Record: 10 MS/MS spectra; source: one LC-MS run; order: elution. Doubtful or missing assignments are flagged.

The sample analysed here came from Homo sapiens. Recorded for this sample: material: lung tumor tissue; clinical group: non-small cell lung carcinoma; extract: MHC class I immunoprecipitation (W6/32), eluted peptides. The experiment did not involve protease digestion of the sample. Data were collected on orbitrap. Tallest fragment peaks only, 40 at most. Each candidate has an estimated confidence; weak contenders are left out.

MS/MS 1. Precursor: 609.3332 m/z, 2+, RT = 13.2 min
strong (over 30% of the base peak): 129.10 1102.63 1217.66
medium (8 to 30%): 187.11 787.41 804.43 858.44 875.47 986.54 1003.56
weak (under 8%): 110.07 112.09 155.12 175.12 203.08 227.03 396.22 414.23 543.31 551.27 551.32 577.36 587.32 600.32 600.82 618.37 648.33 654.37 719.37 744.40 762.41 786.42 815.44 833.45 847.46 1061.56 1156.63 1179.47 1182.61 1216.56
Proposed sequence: DVKAGETVRSR, 99%
Modified residues: none
Formula: C49H88N18O18
Precursor mass error: -0.5 ppm
Share of listed intensity explained: 72%
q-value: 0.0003
Protein: Nuclear receptor corepressor 1 (NCOR1, O75376)
Observed mass: 1216.652 Da
Identified fragments: 175.12: y1; 618.37: y5; 804.43: y7; 875.47: y8; 1003.56: y9; 1102.63: y10; 414.23: b4; 786.42: y7-H2O; 787.41: y7-NH3; 858.44: y8-NH3; 986.54: y9-NH3; 543.31: y10-NH3^2; 396.22: b4-H2O; 187.11: a2; 600.82: prec-NH3^2; 1217.66: prec; 112.09: imm. R-NH3

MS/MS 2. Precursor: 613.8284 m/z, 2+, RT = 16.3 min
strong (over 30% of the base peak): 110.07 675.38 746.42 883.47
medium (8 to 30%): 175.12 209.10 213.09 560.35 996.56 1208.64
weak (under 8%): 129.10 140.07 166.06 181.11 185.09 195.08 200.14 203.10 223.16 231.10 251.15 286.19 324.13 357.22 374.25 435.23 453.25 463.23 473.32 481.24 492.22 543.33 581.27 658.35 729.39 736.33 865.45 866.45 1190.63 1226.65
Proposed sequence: ETIHADSVAKR, 99%
Modified residues: none
Formula: C51H87N17O18
Precursor mass error: +0.6 ppm
Share of listed intensity explained: 90%
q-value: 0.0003
Protein: Methionine-R-sulfoxide reductase B1 (MSRB1, Q9NZV6)
Observed mass: 1225.642 Da
Identified fragments: 175.12: y1; 374.25: y3; 473.32: y4; 560.35: y5; 675.38: y6; 746.42: y7; 883.47: y8; 996.56: y9; 231.10: b2; 481.24: b4; 286.19: y2-NH3; 357.22: y3-NH3; 543.33: y5-NH3; 658.35: y6-NH3; 729.39: y7-NH3; 866.45: y8-NH3; 213.09: b2-H2O; 463.23: b4-H2O; 736.33: b7-H2O; 203.10: a2; 453.25: a4; 1226.65: prec; 181.11: internal HA-CO; 200.14: internal AK; 209.10: internal HA; 223.16: internal IH-CO; 251.15: internal IH; 324.13: internal HAD; 110.07: imm. H

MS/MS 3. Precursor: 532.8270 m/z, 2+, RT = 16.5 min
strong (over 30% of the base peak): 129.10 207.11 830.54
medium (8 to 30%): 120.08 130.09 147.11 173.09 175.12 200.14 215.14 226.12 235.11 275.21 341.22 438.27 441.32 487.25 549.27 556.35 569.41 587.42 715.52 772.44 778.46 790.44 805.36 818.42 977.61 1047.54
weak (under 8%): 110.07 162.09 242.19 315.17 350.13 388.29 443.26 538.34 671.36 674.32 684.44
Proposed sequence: SFDKAKLKK, 99%
Modified residues: none
Formula: C49H85N13O13
Precursor mass error: +0.4 ppm
Share of listed intensity explained: 71%
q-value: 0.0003
Protein: Thymosin beta-10 (TMSB10, P63313)
Observed mass: 1063.639 Da
Identified fragments: 147.11: y1; 275.21: y2; 388.29: y3; 587.42: y5; 715.52: y6; 830.54: y7; 977.61: y8; 235.11: b2; 350.13: b3; 549.27: b5; 790.44: b7; 129.10: y1-H2O; 130.09: y1-NH3; 772.44: b7-H2O; 207.11: a2; 200.14: internal KA; 242.19: internal KL; 315.17: internal DKA; 441.32: internal KAKL; 443.26: internal DKAK; 120.08: imm. F

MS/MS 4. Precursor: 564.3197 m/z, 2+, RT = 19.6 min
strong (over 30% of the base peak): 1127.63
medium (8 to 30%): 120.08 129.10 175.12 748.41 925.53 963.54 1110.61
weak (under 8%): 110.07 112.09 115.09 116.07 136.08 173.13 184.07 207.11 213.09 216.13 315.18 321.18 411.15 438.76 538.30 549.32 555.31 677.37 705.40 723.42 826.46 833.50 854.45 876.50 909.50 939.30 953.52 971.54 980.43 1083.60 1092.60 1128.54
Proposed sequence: FSKARYTVR, 90%
Modified residues: none
Formula: C51H82N16O13
Precursor mass error: +0.1 ppm
Share of listed intensity explained: 70%
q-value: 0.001
Protein: Large ribosomal subunit protein uL5 (RPL11, P62913)
Observed mass: 1126.625 Da
Identified fragments: 175.12: y1; 538.30: y4; 854.45: b7; 953.52: b8; 677.37: y5-NH3; 748.41: y6-NH3; 876.50: y7-NH3; 438.76: y7-NH3^2; 963.54: y8-NH3; 207.11: a2; 826.46: a7; 925.53: a8; 555.31: prec-H2O^2; 1127.63: prec; 112.09: imm. R-NH3; 120.08: imm. F; 136.08: imm. Y

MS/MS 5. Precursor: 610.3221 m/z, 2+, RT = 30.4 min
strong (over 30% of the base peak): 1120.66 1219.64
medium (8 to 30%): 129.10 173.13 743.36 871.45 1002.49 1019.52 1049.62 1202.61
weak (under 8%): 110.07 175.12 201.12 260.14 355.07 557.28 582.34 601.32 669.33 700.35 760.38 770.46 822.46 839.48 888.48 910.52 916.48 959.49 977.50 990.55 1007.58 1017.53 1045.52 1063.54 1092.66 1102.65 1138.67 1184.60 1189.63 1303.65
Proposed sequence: SIMKWNRER, 99%
Modified residues: none
Formula: C52H86N18O14S
Precursor mass error: +0.4 ppm
Share of listed intensity explained: 56%
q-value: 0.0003
Protein: NADH dehydrogenase [ubiquinone] 1 alpha subcomplex subunit 13 (NDUFA13, Q9P0J0)
Observed mass: 1218.630 Da
Identified fragments: 175.12: y1; 888.48: y6; 1019.52: y7; 201.12: b2; 760.38: b6; 916.48: b7; 1045.52: b8; 557.28: y4-NH3; 871.45: y6-NH3; 1002.49: y7-NH3; 743.36: b6-NH3; 173.13: a2; 1017.53: a8; 601.32: prec-H2O^2; 1219.64: prec

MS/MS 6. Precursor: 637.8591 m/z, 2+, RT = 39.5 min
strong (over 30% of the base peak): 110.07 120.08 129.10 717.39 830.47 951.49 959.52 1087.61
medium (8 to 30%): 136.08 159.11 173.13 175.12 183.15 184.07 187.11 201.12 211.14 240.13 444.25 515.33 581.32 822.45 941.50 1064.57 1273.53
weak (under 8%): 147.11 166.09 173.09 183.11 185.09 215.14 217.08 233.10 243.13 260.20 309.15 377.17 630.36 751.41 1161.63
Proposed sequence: LPIEADKYRVA, 99%
Modified residues: none
Formula: C58H95N15O17
Precursor mass error: +0.5 ppm
Share of listed intensity explained: 19%
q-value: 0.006
Protein: Collagen alpha-6(VI) chain (COL6A6, A6NMZ7)
Observed mass: 1273.704 Da
Identified fragments: 751.41: y6; 822.45: y7; 951.49: y8; 1064.57: y9; 1161.63: y10; 581.32: y10^2; 211.14: b2; 183.15: a2; 136.08: imm. Y
Probably mixed in: SVKEISDIVQR (2+), giving 175.12: y1; 187.11: b2; 444.25: b4; 515.33: y4; 630.36: y5; 717.39: y6; 830.47: y7; 959.52: y8; 1087.61: y9

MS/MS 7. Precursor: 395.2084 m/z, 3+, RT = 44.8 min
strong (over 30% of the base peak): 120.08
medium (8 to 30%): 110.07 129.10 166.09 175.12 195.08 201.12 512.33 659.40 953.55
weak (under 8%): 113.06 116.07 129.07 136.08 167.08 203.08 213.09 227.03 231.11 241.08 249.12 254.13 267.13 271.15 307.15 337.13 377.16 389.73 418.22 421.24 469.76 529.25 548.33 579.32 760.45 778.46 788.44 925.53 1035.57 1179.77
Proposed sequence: EEFNRLKTF, 99%
Modified residues: none
Formula: C54H82N14O16
Precursor mass error: +0.0 ppm
Share of listed intensity explained: 49%
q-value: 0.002
Protein: E3 ubiquitin-protein ligase XIAP (XIAP, P98170)
Observed mass: 1182.603 Da
Identified fragments: 166.09: y1; 267.13: y2; 778.46: y6; 389.73: y6^2; 925.53: y7; 249.12: y2-H2O; 760.45: y6-H2O; 241.08: b2-H2O; 271.15: internal NR; 418.22: internal FNR; 512.33: internal NRLK; 120.08: imm. F

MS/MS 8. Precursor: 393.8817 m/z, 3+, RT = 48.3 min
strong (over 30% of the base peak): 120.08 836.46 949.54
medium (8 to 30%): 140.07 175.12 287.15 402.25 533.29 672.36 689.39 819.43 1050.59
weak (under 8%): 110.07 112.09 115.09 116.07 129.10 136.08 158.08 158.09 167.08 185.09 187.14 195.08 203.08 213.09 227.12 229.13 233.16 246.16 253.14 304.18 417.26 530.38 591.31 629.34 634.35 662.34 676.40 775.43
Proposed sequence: ETLFRMGVAR, 99%
Modified residues: none
Formula: C51H86N16O14S
Precursor mass error: +0.2 ppm
Share of listed intensity explained: 76%
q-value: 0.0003
Protein: Transmembrane protein 135 (TMEM135, Q86UB9)
Observed mass: 1178.623 Da
Identified fragments: 175.12: y1; 246.16: y2; 402.25: y4; 533.29: y5; 689.39: y6; 836.46: y7; 949.54: y8; 1050.59: y9; 158.09: y1-NH3; 229.13: y2-NH3; 672.36: y6-NH3; 819.43: y7-NH3; 213.09: b2-H2O; 629.34: b5-H2O; 304.18: internal FR; 417.26: internal LFR; 112.09: imm. R-NH3; 120.08: imm. F

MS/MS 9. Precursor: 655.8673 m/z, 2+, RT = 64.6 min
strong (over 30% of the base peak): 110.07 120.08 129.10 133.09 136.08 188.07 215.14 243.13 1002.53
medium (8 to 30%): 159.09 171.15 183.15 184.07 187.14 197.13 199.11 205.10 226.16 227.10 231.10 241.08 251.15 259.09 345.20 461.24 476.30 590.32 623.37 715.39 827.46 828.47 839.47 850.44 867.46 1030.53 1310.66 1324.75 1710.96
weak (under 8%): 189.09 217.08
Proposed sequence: IEIQPKHIFW, 90%
Modified residues: none
Formula: C65H95N15O14
Precursor mass error: +1.3 ppm
Share of listed intensity explained: 36%
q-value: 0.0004
Protein: Coatomer subunit beta' (COPB2, P35606)
Observed mass: 1309.720 Da
Identified fragments: 205.10: y1; 827.46: y6; 243.13: b2; 590.32: y9-H2O^2; 828.47: b7-H2O; 215.14: a2; 476.30: internal PKHI; 623.37: internal PKHIF; 110.07: imm. H; 120.08: imm. F; 159.09: imm. W

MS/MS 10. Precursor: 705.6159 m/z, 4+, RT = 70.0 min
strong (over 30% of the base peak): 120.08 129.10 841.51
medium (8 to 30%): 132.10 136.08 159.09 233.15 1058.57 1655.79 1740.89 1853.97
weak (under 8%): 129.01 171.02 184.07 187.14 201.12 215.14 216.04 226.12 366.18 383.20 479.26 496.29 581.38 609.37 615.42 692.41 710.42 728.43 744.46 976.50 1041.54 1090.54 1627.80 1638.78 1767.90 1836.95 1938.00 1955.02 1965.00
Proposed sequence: FKDIFQEIFDKHYKTDFDKNKI, 60%; other, 40%
Observed mass: 2818.434 Da
Identified fragments: 132.10: y1; 120.08: imm. F; 136.08: imm. Y